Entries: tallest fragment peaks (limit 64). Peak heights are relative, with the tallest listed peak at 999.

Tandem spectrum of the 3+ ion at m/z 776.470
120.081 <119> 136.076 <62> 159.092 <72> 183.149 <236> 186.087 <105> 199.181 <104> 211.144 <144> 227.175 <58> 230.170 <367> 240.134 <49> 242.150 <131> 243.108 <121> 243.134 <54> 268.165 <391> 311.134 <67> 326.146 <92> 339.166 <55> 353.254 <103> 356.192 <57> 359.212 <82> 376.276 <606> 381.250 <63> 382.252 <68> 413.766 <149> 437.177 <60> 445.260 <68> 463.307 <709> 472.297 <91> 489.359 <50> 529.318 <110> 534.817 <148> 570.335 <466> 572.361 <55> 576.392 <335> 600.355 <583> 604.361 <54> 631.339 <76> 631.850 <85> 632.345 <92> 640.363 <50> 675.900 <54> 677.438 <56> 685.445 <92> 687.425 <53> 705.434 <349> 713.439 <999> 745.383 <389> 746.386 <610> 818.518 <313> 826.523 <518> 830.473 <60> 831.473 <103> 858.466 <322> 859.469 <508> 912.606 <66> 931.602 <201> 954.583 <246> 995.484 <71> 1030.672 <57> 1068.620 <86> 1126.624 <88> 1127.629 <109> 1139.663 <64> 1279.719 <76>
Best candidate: [+229.1629]-EIGAILQNAGTVILELSK[+229.1629]
Assignment confidence: confident
Mods: a TMT 6/10/11-plex tag on the N-terminus and a TMT 6/10/11-plex tag on K18 | Formula: C99[13C]8H185N23[15N]2O31 | Calculated monoisotopic mass: 2326.3877 Da | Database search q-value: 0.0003 | Protein match: Mediator of RNA polymerase II transcription subunit 11 (MED11, Q9P086) | Protein positions: 20-37 | Species: Homo sapiens | Precursor neutral mass: 2326.388 Da | Order not fixed by the main ion series: G10-T11
Matched peaks:
* 713.44 = b5+
* 463.31 = y2+
* 376.28 = y1+
* 600.36 = b4+
* 826.52 = b6+
* 230.17 = intact tag
* 705.43 = y4+
* 576.39 = y3+
* 818.52 = y5+
* 954.58 = b7+
* 931.60 = y6+
* 242.15 = int LQ
* 243.11 = int QN
* 529.32 = b3+
* 186.09 = int NA
* 199.18 = int IL-CO
* 685.45 = a5+
* 472.30 = b2+
* 1068.62 = b8+
* 359.21 = b1+
* 1279.72 = b11-H2O+
* 1139.66 = b9+
* 227.18 = int IL
* 356.19 = int LQN
* 1030.67 = y7+
* 572.36 = a4+
* 243.13 = int LE
* 687.43 = y4-H2O+

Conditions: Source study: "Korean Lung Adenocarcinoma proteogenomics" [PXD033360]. Source species: Homo sapiens. Experimental condition: material: lung tissue; clinical group: never-smoker lung adenocarcinoma without EGFR or ALK alteration; extract: tryptic peptides, high-pH reversed-phase fraction, global proteome; fraction: 22. Protein digestion was performed with trypsin. MS2 spectra: HCD, acquired on Q Exactive.